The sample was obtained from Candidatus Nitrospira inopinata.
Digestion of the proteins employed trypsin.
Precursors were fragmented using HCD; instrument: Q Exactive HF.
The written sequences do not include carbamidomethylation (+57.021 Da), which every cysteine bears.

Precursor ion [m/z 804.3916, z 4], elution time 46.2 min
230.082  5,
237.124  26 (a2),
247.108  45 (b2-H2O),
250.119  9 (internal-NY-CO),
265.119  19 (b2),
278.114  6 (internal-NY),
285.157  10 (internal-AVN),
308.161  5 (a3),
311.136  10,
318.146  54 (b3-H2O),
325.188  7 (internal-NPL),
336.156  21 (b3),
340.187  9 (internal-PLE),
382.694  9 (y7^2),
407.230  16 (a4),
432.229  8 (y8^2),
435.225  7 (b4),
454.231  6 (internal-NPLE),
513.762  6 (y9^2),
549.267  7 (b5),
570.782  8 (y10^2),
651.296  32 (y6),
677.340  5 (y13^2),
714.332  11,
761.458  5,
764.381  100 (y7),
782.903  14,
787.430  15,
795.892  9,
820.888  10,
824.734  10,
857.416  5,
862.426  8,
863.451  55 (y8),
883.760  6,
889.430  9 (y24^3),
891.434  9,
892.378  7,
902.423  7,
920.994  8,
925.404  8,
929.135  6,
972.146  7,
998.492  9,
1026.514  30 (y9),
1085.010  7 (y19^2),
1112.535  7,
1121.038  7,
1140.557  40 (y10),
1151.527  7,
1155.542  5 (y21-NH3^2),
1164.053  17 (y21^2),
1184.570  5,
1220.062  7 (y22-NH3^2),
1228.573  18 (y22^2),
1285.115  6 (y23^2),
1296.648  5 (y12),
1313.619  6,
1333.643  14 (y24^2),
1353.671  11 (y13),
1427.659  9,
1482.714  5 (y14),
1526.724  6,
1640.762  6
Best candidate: YTAVNPLESASRQEWEGGVNYVID[Dehydrated]GHNAR (more likely than not)
Measured neutral mass: 3213.537 Da